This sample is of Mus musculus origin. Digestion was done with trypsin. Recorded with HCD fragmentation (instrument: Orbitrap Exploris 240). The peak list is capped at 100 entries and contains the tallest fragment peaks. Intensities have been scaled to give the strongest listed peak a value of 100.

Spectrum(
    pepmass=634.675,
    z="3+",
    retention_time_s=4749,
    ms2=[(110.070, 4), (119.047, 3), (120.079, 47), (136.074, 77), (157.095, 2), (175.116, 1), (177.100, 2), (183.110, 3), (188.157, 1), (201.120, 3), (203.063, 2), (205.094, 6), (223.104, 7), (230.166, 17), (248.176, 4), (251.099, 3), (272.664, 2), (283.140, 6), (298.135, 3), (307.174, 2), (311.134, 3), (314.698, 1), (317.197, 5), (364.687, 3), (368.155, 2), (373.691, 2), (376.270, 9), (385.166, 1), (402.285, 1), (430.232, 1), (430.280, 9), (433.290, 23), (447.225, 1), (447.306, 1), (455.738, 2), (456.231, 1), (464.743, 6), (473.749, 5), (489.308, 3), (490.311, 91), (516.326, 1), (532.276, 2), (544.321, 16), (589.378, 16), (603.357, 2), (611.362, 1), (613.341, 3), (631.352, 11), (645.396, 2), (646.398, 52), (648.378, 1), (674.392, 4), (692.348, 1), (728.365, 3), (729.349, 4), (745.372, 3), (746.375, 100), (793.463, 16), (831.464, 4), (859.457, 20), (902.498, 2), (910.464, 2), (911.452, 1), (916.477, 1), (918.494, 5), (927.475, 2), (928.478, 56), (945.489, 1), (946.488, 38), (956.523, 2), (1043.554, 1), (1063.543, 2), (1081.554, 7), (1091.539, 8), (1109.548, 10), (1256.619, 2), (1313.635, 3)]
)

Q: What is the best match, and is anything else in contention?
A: {"(tmt)-SLNSDISYFGVGGK(tmt)": "99%"}

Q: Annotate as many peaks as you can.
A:
746.375 → b5
490.311 → y3
136.074 → immonium Y
928.478 → b7-H2O
646.398 → y5
120.079 → immonium F
946.488 → b7
433.290 → y2
859.457 → b6
230.166 → cleaved tag
793.463 → y6
589.378 → y4
544.321 → b3
631.352 → b4
1109.548 → b8
376.270 → y1
430.280 → b2
1091.539 → b8-H2O
1081.554 → a8
223.104 → int(SY-CO)
205.094 → int(FG)
283.140 → int(YF-CO)
918.494 → a7
317.197 → b1
831.464 → a6
729.349 → b5-NH3
728.365 → b5-H2O
311.134 → int(YF)
613.341 → b4-H2O
1313.635 → b10
201.120 → int(IS)
183.110 → int(IS-H2O)
251.099 → int(SY)
603.357 → a4
368.155 → int(YFG)
157.095 → int(GV)
203.063 → int(SD)
956.523 → y7
1256.619 → b9
177.100 → int(FG-CO)
1043.554 → y8
402.285 → a2
516.326 → a3

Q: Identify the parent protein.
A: Structural maintenance of chromosomes flexible hinge domain-containing protein 1 (Smchd1, Q6P5D8), residues 227 to 240.

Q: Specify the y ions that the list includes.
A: y1, y2, y3, y4, y5, y6, y7 and y8.

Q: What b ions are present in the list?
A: b1, b2, b3, b4, b5, b6, b7, b8, b9 and b10.